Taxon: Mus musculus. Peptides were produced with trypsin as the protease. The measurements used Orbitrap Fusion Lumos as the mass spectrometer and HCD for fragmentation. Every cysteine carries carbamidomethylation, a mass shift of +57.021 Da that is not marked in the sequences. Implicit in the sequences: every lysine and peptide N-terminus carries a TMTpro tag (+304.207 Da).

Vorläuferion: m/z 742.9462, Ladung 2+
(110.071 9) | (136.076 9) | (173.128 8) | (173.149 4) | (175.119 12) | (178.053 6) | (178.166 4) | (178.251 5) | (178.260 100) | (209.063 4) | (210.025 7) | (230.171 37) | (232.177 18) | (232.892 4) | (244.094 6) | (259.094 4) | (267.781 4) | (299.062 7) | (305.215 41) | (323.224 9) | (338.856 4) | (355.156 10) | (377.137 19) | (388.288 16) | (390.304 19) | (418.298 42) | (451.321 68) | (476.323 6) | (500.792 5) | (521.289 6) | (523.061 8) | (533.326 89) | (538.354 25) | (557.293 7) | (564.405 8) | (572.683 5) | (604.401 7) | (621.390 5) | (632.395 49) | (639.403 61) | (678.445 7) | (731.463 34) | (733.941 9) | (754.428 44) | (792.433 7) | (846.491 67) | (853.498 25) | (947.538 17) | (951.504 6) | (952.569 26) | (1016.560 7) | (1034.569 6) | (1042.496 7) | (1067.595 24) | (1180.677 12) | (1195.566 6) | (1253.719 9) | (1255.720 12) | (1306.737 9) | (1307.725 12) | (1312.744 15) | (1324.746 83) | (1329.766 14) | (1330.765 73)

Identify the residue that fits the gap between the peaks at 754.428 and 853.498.
A residue mass of 99.068, that of valine (V), matches the observed gap of 99.070.

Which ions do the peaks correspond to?
451.32 y1, 538.35 y2, 639.40 y3, 754.43 y4, 853.50 y5, 952.57 y6, 1067.60 y7, 418.30 b1, 533.33 b2, 632.40 b3, 731.46 b4, 846.49 b5, 947.54 b6, 1034.57 b7, 621.39 y3-H2O, 1016.56 b7-H2O, 390.30 a1, 604.40 a3, 733.94 precursor-H2O²⁺, 305.22 tag ion

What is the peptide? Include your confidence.
- LDVVDTSK - 0.99

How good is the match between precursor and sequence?
Calc. m/z 742.9444, error +2.4 ppm.

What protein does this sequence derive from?
Titin (Ttn, A2ASS6), residues 30341 to 30348.

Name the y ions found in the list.
y1, y2, y3, y4, y5, y6 and y7.